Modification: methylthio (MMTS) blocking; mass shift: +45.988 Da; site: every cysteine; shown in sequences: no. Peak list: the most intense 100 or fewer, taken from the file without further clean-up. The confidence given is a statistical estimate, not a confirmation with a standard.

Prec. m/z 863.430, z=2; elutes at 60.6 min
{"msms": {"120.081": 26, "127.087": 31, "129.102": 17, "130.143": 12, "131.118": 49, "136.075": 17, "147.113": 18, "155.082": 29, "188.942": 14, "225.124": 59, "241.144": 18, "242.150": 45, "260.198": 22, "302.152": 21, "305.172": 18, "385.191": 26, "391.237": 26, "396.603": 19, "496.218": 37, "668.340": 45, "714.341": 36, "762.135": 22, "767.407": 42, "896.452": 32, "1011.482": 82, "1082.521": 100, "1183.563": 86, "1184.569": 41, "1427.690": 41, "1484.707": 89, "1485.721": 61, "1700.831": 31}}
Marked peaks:
y1: 147.113
y2: 260.198
y3: 391.237
y5: 668.340
y6: 767.407
y7: 896.452
y8: 1011.482
y9: 1082.521
y10: 1183.563
y12: 1427.690
y12++: 714.341
y13: 1484.707
b2: 242.150
y1-H2O: 129.102
b2-NH3: 225.124
GP-CO internal: 127.087
GP internal: 155.082
GPF internal: 302.152
F immonium: 120.081
Y immonium: 136.075
y10 isotope: 1184.569
y13 isotope: 1485.721
Likeliest peptide: LQGPFTADEVNYMLK
Confidence: firm
Mods: none
Elemental formula: C78H120N18O24S
Monoisotopic mass: 1724.8444 Da
Explained intensity: 80%
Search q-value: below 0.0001
Precursor neutral mass: 1724.845 Da
Order not fixed by the main ion series: L1-Q2, P4-F5, N11-Y12

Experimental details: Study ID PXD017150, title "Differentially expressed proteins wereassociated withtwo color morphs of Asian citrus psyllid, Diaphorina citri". The biological source of the sample is Diaphorina citri. The proteins had been digested by trypsin. Note that the instrument was Q Exactive.